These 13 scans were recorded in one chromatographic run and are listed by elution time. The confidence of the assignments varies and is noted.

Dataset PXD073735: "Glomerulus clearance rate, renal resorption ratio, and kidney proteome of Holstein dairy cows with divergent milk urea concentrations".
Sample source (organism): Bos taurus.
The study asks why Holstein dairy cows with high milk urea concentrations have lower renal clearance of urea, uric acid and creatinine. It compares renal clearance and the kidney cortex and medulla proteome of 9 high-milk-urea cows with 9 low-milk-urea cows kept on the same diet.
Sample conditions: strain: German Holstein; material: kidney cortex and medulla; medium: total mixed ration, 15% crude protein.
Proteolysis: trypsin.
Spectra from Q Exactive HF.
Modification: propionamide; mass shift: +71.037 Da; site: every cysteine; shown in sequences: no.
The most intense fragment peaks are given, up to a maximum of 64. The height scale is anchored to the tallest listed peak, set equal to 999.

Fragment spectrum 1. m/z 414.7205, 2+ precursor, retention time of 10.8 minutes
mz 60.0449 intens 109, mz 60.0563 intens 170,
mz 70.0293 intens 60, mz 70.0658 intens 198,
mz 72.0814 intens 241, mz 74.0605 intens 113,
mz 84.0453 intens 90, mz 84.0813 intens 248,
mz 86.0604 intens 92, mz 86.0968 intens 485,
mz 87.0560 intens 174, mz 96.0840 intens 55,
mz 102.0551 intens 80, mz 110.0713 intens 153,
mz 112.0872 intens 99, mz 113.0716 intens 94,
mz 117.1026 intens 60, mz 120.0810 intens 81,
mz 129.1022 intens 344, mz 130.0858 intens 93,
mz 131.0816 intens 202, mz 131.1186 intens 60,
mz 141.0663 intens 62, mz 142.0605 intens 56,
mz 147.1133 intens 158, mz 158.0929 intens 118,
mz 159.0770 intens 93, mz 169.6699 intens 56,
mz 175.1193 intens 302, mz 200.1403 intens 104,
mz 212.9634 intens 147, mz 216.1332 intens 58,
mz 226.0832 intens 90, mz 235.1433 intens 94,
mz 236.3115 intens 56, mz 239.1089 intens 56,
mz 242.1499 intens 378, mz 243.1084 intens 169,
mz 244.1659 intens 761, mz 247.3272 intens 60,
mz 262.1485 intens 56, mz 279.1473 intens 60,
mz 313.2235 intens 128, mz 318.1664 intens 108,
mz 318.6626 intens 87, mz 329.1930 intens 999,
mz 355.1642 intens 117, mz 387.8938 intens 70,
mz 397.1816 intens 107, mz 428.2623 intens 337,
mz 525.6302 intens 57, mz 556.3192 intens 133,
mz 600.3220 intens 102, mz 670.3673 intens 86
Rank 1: GTNQVPGR
How sure: high, 98%
Not ruled out: none in contention
Modifications: none | From protein: WD repeat-containing protein 91 (WDR91, Q2HJE1)
Fragment annotation: 70.0658 is Imm-P, 72.0814 is Imm-V, 74.0605 is Imm-T, 84.0453 is Imm-Q-NH3, 87.0560 is Imm-N, 112.0872 is Imm-R-NH3, 131.0816 is a2, 141.0663 is b2-H2O, 158.0929 is y1-NH3, 159.0770 is b2, 175.1193 is y1, 329.1930 is y3, 428.2623 is y4, 556.3192 is y5, 670.3673 is y6

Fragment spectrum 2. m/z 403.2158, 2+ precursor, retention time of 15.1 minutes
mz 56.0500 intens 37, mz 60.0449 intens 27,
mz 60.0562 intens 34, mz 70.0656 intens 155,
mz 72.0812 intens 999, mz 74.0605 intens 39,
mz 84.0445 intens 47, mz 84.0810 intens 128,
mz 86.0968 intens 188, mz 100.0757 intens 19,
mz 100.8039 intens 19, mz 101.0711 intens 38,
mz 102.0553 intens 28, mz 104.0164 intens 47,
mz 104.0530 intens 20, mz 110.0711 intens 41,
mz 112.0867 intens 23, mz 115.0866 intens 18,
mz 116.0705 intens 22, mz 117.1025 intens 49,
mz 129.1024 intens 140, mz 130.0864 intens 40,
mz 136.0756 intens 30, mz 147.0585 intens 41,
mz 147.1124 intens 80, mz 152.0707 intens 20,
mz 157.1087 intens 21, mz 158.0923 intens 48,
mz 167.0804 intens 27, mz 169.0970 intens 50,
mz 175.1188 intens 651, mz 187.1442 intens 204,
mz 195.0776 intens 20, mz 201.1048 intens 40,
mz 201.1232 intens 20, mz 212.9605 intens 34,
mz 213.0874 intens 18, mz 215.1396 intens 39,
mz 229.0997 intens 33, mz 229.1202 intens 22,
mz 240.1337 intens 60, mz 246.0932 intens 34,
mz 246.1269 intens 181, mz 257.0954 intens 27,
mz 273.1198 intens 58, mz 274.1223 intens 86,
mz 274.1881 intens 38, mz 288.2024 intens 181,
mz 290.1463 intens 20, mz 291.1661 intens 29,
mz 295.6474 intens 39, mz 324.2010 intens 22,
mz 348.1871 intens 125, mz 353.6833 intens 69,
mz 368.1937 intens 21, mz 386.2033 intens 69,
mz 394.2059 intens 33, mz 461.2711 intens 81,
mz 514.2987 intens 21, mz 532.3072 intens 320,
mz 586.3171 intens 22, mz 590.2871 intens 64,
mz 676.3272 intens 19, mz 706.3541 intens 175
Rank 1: VCALGGSK
How sure: high, 99%
Not ruled out: none in contention
Modifications: only the fixed ones | From protein: WD repeat-containing protein 1 (WDR1, Q2KJH4)
Fragment annotation: 60.0449 is Imm-S, 72.0812 is Imm-V, 84.0810 is Imm-K-NH3, 86.0968 is Imm-L/I, 129.1024 is y1-H2O, 130.0864 is y1-NH3, 147.1124 is y1, 246.1269 is a2, 274.1223 is b2, 291.1661 is y3, 348.1871 is y4, 353.6833 is y7²⁺, 394.2059 is precursor-H2O²⁺, 461.2711 is y5, 514.2987 is y6-H2O, 532.3072 is y6, 706.3541 is y7

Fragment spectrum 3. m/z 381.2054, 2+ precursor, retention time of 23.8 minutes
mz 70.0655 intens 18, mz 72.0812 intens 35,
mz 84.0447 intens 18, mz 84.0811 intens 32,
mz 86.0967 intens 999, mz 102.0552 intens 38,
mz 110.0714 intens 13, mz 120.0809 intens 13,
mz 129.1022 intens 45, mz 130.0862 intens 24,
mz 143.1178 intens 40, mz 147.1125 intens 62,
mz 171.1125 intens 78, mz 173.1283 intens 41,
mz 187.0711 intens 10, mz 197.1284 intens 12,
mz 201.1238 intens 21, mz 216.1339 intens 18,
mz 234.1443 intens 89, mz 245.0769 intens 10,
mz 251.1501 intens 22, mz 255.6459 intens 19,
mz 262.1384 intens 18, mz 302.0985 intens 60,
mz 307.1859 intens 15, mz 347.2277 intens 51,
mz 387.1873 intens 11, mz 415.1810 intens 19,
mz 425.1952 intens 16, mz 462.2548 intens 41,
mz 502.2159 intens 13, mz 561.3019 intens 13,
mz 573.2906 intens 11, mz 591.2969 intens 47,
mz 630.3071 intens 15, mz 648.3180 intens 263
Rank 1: LGEDLSK
How sure: high, 99%
Not ruled out: none in contention
Modifications: none | From protein: Cytoplasmic dynein 1 heavy chain 1 (DYNC1H1, E1BDX8)
Fragment annotation: 84.0447 is Imm-E-H2O, 84.0811 is Imm-K-NH3, 86.0967 is Imm-L/I, 102.0552 is Imm-E, 129.1022 is y1-H2O, 130.0862 is y1-NH3, 143.1178 is a2, 147.1125 is y1, 171.1125 is b2, 173.1283 is LS-CO internal, 187.0711 is GE internal, 201.1238 is LS internal, 216.1339 is y2-H2O, 234.1443 is y2, 245.0769 is ED internal, 302.0985 is GED internal, 347.2277 is y3, 387.1873 is a4, 415.1810 is b4, 462.2548 is y4, 573.2906 is y5-H2O, 591.2969 is y5, 630.3071 is y6-H2O, 648.3180 is y6

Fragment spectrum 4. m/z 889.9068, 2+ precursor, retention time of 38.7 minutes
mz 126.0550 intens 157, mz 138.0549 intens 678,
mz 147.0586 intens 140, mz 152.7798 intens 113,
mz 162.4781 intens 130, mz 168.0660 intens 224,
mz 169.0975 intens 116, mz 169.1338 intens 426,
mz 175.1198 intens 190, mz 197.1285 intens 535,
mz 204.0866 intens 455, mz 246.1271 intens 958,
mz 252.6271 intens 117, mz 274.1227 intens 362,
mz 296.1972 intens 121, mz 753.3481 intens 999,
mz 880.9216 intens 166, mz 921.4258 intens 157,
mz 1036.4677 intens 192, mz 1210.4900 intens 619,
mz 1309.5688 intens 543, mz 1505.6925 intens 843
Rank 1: CVPVVCDSSQESEVR
How sure: fairly high, 90%
Not ruled out: none in contention
Modifications: only the fixed ones | From protein: Dehydrogenase/reductase (SDR family) member 1 (DHRS1, Q2KIS4)
Fragment annotation: 147.0586 is a1, 169.1338 is VP-CO internal, 175.1198 is y1, 197.1285 is VP internal, 246.1271 is a2, 274.1227 is b2, 296.1972 is VPV internal, 753.3481 is y13²⁺, 921.4258 is y8, 1036.4677 is y9, 1210.4900 is y10, 1309.5688 is y11, 1505.6925 is y13

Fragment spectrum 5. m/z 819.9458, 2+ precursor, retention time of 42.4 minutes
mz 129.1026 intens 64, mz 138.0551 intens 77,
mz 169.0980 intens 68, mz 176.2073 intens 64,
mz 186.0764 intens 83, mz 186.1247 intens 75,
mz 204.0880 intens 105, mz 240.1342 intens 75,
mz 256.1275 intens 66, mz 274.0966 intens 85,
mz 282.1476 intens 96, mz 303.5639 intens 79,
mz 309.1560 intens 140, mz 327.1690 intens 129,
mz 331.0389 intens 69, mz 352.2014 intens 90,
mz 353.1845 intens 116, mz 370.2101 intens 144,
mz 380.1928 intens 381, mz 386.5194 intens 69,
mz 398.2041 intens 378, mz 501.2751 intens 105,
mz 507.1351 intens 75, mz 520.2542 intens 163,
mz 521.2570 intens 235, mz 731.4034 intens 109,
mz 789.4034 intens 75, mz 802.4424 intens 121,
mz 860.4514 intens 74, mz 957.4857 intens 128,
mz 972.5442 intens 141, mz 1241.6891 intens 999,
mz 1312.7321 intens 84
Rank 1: TGPAAPTAAVASGAALQGK
How sure: fairly high, 90%
Not ruled out: none in contention
Modifications: none | From protein: Solute carrier family 35 member A3 (SLC35A3, A0AAA9T8S1)
Fragment annotation: 129.1026 is y1-H2O, 169.0980 is PA internal, 186.1247 is y2-H2O, 240.1342 is PAA internal, 256.1275 is b3, 309.1560 is b4-H2O, 327.1690 is b4, 370.2101 is a5, 380.1928 is b5-H2O, 398.2041 is b5, 731.4034 is y8, 802.4424 is y9, 972.5442 is y11, 1241.6891 is y14, 1312.7321 is y15

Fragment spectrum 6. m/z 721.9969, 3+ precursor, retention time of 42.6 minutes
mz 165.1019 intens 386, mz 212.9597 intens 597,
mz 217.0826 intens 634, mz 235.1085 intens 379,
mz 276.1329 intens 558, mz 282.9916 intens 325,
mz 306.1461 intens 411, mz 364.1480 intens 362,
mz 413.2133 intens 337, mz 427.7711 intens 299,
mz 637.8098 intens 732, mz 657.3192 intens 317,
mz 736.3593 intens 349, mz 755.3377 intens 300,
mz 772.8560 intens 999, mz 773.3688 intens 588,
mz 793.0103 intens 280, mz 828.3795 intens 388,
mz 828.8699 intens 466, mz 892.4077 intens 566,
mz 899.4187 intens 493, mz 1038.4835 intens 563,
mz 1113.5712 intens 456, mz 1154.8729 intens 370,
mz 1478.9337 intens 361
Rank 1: TDFQQGCAETLYHSVHEK
How sure: fairly high, 90%
Not ruled out: none in contention
Modifications: only the fixed ones | From protein: Persulfide dioxygenase ETHE1, mitochondrial (ETHE1, Q3T094)
Fragment annotation: 217.0826 is b2, 364.1480 is b3, 413.2133 is y3, 657.3192 is y11²⁺, 736.3593 is y6, 772.8560 is y13²⁺, 828.3795 is y14-NH3²⁺, 892.4077 is y15-NH3²⁺, 899.4187 is y7, 1113.5712 is y9

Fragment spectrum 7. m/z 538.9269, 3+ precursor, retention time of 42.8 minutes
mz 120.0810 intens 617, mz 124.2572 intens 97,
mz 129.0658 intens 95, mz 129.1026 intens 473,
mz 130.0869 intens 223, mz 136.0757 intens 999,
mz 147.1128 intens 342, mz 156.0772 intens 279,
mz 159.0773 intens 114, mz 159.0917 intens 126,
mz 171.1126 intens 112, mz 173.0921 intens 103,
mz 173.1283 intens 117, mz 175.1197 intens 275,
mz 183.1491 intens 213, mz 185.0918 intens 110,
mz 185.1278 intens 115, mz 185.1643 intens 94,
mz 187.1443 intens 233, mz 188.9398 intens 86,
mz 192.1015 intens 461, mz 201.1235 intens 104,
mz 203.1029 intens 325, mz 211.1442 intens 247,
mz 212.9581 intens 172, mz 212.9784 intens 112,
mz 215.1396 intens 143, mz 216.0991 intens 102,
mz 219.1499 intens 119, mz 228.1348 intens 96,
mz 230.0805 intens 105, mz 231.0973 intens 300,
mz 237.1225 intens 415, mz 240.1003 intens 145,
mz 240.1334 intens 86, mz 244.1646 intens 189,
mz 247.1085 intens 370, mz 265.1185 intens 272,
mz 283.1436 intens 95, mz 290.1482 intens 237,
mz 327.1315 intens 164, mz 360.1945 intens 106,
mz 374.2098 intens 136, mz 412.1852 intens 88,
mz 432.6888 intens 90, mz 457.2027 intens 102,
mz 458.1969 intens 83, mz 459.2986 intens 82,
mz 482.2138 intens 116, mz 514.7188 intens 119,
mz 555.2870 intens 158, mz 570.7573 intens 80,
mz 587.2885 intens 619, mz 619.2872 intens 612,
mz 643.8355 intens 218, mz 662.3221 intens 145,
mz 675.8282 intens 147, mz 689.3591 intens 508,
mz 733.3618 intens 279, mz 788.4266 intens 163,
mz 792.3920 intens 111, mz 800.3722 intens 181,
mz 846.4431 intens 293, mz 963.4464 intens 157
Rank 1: YTLPLYHAM[+15.9949]M[+15.9949]AGSK
How sure: fairly high, 90%
Not ruled out: none in contention
Modifications: oxidation on M9 and oxidation on M10
Fragment annotation: 129.1026 is y1-H2O, 130.0869 is y1-NH3, 136.0757 is Imm-Y, 147.1128 is y1, 173.0921 is y4-NH3²⁺, 216.0991 is AGS internal, 237.1225 is a2, 247.1085 is b2-H2O, 265.1185 is b2, 360.1945 is b3-H2O, 374.2098 is PLY internal, 432.6888 is y8²⁺, 570.7573 is y10²⁺, 587.2885 is y11-CH4SO²⁺, 619.2872 is y11²⁺, 643.8355 is y12-CH4SO²⁺, 675.8282 is y12²⁺, 800.3722 is y8-CH4SO

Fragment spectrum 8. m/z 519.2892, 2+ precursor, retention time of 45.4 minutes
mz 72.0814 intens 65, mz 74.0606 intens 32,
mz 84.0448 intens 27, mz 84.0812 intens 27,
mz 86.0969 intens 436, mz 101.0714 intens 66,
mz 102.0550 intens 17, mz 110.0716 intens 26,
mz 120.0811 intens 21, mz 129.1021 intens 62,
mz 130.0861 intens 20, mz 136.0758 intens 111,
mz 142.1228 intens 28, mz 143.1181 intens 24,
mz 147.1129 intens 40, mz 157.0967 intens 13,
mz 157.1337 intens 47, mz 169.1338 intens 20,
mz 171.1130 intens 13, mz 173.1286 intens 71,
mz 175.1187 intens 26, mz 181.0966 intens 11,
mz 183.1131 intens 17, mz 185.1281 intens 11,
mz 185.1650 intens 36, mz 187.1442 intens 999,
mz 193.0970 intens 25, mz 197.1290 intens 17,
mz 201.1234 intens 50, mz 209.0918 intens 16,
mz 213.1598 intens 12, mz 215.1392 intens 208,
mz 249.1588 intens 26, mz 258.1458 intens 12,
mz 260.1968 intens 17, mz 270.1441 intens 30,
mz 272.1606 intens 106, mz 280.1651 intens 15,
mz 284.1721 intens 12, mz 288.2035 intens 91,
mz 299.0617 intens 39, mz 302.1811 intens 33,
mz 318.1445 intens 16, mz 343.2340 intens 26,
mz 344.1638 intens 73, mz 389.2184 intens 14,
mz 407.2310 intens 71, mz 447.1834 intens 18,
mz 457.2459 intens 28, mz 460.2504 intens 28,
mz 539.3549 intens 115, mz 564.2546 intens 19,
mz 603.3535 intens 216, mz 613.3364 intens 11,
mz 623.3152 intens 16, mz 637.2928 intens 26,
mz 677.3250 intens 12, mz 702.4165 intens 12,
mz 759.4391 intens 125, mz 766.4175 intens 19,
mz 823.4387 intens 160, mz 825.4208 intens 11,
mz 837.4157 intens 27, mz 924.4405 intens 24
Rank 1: TIGYPVM[+15.9949]IK
How sure: high, 99%
Not ruled out: none in contention
Modifications: oxidation on M7 | From protein: Methylcrotonoyl-CoA carboxylase subunit alpha, mitochondrial (MCCC1, E1BGC1)
Fragment annotation: 72.0814 is Imm-V, 74.0606 is a1, 84.0812 is Imm-K-NH3, 86.0969 is Imm-L/I, 129.1021 is y1-H2O, 130.0861 is y1-NH3, 136.0758 is Imm-Y, 143.1181 is IG-CO internal, 147.1129 is y1, 171.1130 is IG internal, 187.1442 is a2, 197.1290 is b2-H2O, 215.1392 is b2, 260.1968 is y2, 272.1606 is b3, 302.1811 is y5²⁺, 318.1445 is GYP internal, 343.2340 is y3-CH4SO, 344.1638 is PVM[+15.9949] internal, 407.2310 is y3, 457.2459 is PVM[+15.9949]I internal, 460.2504 is y8-NH3²⁺, 539.3549 is y5-CH4SO, 603.3535 is y5, 613.3364 is b6-H2O, 702.4165 is y6-CH4SO, 759.4391 is y7-CH4SO, 766.4175 is y6, 823.4387 is y7

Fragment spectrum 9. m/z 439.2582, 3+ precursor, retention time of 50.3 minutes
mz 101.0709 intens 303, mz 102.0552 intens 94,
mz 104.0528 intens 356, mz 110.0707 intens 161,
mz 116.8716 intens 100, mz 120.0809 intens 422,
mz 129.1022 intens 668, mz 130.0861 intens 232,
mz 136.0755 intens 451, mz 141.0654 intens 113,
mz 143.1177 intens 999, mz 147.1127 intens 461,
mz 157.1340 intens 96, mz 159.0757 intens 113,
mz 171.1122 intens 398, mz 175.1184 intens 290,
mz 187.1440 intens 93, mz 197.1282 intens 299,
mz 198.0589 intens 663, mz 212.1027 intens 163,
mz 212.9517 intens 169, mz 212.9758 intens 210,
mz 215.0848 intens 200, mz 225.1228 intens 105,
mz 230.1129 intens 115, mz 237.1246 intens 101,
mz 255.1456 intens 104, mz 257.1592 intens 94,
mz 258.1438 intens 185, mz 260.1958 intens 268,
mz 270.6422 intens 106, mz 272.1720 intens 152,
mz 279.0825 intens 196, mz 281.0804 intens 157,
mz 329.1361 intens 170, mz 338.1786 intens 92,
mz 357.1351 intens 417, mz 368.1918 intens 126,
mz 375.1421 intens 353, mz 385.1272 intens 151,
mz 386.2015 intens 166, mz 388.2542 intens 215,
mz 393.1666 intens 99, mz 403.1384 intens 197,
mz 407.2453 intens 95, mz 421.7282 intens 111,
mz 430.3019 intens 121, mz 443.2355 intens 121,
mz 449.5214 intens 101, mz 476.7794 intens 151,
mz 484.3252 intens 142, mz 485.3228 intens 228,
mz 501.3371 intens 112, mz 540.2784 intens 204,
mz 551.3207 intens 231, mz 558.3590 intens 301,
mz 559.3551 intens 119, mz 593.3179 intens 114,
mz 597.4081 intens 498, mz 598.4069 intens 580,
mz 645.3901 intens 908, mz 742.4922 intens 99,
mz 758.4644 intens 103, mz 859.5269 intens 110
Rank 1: AVGTQTLSGAGLLK
How sure: high, 99%
Not ruled out: none in contention
Modifications: none | From protein: Sorting nexin-1 (SNX1, Q05B62)
Fragment annotation: 101.0709 is Imm-Q, 129.1022 is y1-H2O, 130.0861 is y1-NH3, 143.1177 is a2, 147.1127 is y1, 171.1122 is b2, 187.1440 is y3²⁺, 258.1438 is VGT internal, 260.1958 is y2, 386.2015 is VGTQ internal, 430.3019 is y4, 501.3371 is y5, 540.2784 is b6-H2O, 558.3590 is y6, 645.3901 is y7, 859.5269 is y9

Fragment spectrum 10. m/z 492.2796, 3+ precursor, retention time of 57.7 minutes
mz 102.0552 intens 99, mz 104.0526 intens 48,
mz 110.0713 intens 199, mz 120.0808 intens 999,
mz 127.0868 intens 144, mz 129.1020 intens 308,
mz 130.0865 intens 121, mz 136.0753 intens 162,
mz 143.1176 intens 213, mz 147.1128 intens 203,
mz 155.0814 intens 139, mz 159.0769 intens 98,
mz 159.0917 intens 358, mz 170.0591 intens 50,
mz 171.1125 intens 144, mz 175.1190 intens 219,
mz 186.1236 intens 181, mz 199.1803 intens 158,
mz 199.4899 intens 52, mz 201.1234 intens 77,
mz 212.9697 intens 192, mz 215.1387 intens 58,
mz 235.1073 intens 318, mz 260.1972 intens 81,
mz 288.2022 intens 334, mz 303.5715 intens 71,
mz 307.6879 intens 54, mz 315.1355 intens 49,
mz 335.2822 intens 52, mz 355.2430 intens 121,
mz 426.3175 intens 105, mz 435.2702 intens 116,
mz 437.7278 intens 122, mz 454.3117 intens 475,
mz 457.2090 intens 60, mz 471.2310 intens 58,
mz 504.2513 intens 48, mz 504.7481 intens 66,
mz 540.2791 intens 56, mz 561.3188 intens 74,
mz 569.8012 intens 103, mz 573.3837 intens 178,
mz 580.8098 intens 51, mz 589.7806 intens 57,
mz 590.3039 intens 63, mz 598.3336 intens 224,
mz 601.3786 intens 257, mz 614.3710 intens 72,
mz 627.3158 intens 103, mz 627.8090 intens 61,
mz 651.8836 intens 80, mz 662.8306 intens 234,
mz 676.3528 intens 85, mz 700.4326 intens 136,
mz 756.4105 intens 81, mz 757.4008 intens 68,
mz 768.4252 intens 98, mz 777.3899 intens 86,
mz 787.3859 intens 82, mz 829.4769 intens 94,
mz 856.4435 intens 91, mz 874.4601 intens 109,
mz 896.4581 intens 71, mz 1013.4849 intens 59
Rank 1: RVVVFPTDDVSLK
How sure: high, 99%
Not ruled out: none in contention
Modifications: none | From protein: Neural cell adhesion molecule L1 (L1CAM, A0A3Q1MLS9)
Fragment annotation: 120.0808 is b2-NH3²⁺, 129.1020 is y1-H2O, 130.0865 is y1-NH3, 147.1128 is y1, 215.1387 is y4-NH3²⁺, 260.1972 is y2, 355.2430 is b3, 426.3175 is a4, 437.7278 is y8²⁺, 454.3117 is b4, 561.3188 is y5, 573.3837 is a5, 601.3786 is b5, 676.3528 is y6, 777.3899 is y7, 856.4435 is y8-H2O, 874.4601 is y8

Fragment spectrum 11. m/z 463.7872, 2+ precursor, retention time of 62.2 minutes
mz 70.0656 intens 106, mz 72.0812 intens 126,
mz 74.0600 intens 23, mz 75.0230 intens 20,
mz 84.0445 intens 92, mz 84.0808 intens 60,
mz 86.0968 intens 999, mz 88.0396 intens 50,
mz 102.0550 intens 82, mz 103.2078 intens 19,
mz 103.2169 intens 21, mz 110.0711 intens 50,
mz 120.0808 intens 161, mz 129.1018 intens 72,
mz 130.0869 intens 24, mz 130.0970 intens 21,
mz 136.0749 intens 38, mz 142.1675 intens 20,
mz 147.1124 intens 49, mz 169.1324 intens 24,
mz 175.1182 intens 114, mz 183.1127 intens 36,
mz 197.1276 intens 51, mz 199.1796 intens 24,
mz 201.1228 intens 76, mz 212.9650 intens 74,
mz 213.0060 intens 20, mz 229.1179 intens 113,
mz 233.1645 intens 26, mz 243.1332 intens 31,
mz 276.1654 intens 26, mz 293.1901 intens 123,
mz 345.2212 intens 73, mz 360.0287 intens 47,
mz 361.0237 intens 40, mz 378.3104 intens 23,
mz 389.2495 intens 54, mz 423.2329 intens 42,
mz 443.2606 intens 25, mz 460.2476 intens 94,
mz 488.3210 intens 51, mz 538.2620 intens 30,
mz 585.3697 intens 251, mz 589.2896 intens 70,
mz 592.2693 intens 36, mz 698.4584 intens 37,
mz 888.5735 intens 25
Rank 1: LDLPVTIR
How sure: high, 99%
Not ruled out: none in contention
Modifications: none | From protein: Rho guanine nucleotide exchange factor 2 (ARHGEF2, A0AAA9SQC6)
Fragment annotation: 70.0656 is Imm-P, 72.0812 is Imm-V, 74.0600 is Imm-T, 86.0968 is Imm-L/I, 88.0396 is Imm-D, 169.1324 is PV-CO internal, 175.1182 is y1, 197.1276 is PV internal, 201.1228 is a2, 229.1179 is b2, 293.1901 is y5²⁺, 389.2495 is y3, 488.3210 is y4, 585.3697 is y5, 698.4584 is y6

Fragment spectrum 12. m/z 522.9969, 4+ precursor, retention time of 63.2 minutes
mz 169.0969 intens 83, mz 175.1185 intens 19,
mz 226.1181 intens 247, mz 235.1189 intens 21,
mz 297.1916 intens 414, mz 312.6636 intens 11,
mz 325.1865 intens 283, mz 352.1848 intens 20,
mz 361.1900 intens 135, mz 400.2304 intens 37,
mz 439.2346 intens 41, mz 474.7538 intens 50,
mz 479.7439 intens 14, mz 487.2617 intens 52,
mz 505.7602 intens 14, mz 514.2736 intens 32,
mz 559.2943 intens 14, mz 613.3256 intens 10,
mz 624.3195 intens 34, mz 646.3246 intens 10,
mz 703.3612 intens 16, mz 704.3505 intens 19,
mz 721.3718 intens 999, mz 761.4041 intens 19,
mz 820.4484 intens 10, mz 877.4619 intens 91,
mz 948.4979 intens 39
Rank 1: SVMEPM[+15.9949]CLEAWLDGHRK
How sure: very low, 30%
Not ruled out: SVM[+15.9949]EPMCLEAWLDGHRK, very low, 30%
Fragment annotation (first sequence): 169.0969 is b2-H2O

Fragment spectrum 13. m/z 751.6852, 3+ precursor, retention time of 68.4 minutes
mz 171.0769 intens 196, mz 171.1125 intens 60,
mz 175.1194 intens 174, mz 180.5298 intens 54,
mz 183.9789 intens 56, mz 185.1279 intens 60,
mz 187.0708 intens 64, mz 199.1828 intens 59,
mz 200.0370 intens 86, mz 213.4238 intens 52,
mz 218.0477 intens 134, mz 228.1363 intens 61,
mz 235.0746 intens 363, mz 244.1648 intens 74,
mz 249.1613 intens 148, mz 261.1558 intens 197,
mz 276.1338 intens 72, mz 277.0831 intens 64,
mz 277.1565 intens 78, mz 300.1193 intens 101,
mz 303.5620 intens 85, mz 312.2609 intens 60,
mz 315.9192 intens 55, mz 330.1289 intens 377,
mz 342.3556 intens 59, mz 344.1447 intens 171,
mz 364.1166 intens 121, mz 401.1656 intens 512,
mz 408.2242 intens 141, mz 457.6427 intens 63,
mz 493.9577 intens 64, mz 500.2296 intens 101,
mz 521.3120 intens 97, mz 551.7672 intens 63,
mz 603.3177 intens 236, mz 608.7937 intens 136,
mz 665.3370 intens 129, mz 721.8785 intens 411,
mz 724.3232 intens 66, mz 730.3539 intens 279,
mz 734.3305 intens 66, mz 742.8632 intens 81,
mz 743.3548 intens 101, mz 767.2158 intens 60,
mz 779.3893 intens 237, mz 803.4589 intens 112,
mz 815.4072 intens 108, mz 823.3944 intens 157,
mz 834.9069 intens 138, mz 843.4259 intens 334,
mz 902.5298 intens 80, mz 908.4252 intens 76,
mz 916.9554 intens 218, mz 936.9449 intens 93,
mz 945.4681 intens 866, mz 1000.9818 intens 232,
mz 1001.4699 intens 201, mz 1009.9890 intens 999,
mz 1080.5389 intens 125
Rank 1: SM[+15.9949]EGFQDLLNMRPDQSNVR
How sure: high, 99%
Not ruled out: none in contention
Modifications: oxidation on M2 | From protein: Solute carrier family 12 member 6 (SLC12A6, F1N2X1)
Fragment annotation: 171.0769 is b2-CH4SO, 175.1194 is y1, 187.0708 is EG internal, 235.0746 is b2, 276.1338 is FQ internal, 277.0831 is M[+15.9949]E internal, 300.1193 is b3-CH4SO, 364.1166 is b3, 500.2296 is MRPD internal, 551.7672 is y9²⁺, 603.3177 is y5, 608.7937 is y10²⁺, 665.3370 is y11²⁺, 721.8785 is y12²⁺, 730.3539 is precursor-CH4SO³⁺, 779.3893 is y13²⁺, 815.4072 is y7, 834.9069 is y14-NH3²⁺, 843.4259 is y14²⁺, 916.9554 is y15²⁺, 936.9449 is y16-NH3²⁺, 945.4681 is y16²⁺, 1000.9818 is y17-H2O²⁺, 1001.4699 is y17-NH3²⁺, 1009.9890 is y17²⁺